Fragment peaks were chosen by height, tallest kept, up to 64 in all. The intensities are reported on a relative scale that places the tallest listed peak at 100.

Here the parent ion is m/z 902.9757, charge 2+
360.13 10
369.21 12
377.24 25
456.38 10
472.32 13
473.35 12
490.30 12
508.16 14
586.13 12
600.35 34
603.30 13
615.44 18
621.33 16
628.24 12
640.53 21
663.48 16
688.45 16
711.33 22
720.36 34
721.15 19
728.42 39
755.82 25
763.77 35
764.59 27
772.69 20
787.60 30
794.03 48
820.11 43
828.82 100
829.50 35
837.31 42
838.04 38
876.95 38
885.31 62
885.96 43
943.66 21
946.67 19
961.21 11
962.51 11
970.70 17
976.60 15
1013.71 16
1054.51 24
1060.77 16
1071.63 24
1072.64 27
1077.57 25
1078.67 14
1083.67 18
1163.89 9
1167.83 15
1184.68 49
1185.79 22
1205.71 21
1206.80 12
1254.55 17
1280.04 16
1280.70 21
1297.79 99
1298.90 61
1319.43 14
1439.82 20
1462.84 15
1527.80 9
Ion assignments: [(508.16, "y4"), (621.33, "y5"), (976.60, "y8"), (1077.57, "y9"), (1205.71, "y10"), (1462.84, "y12"), (472.32, "b4"), (600.35, "b5"), (728.42, "b6"), (829.50, "b7"), (943.66, "b8"), (1071.63, "b9"), (1184.68, "b10"), (1297.79, "b11"), (377.24, "y3-NH3"), (490.30, "y4-H2O"), (711.33, "b6-NH3"), (1054.51, "b9-NH3"), (1280.70, "b11-NH3"), (1078.67, "y9 M+1"), (1185.79, "b10 M+1"), (1206.80, "y10 M+1"), (1298.90, "b11 M+1")]
Match: TIKEQQTNQLINDFL (prob. 0.99)
Chemical formula: C79H129N21O27; Calculated mass: 1803.9367 Da; Share of listed intensity explained: 39%; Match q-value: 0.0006; Protein match: Probable tRNA sulfurtransferase (thiI, A6QHP9); Organism: Staphylococcus aureus; Neutral mass: 1803.937 Da; Stretches of unproven order: T1-K3, N12-L15

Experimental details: Source organism: Staphylococcus aureus subsp. aureus str. Newman. Conditions of this sample: strain: Newman; material: cells; medium: chemically defined medium without methionine; treatment: methionine addition after methionine deprivation; dose: 10 mM methionine. Protein digestion was performed with trypsin. Fragments were measured at unit resolution, so match them within 0.5 m/z.